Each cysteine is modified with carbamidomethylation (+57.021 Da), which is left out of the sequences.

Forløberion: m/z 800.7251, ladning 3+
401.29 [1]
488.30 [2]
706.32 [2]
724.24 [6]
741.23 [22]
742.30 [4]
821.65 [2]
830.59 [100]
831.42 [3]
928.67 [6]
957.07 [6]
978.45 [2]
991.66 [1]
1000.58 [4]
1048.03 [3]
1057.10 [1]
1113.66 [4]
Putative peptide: NTNSQPVPPDWWFEDVSILR, 90%
Formula: C110H158N28O33 | Precursor mass error: -0.5 ppm | Intensity explained: 91% | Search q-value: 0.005
Fragment annotation:
| m/z | ion |
|---|---|
| 830.59 | y(13) 2+ |
| 741.23 | b(7) |
| 957.07 | b(16) 2+ |
| 928.67 | y(15) 2+ |
| 742.30 | b(7) 13C |
| 1113.66 | b(19) 2+ |
| 1000.58 | b(17) 2+ |
| 1048.03 | b(18)-H2O 2+ |
| 488.30 | y(4) |
| 978.45 | y(8) |
| 401.29 | y(3) |

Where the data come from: The origin of the sample is Arabidopsis thaliana. YFP-NPH3 immunoprecipitated from transgenic Arabidopsis with GFP-Trap-A agarose beads; phosphopeptides identified by LC-MS/MS on an LTQ Orbitrap. Sample conditions: genotype: transgenic YFP-NPH3; extract: GFP-Trap immunoprecipitate. The peptides result from digestion with trypsin. Analysis was carried out on LTQ Orbitrap. Fragment masses are of low resolution, good to about 0.5 m/z.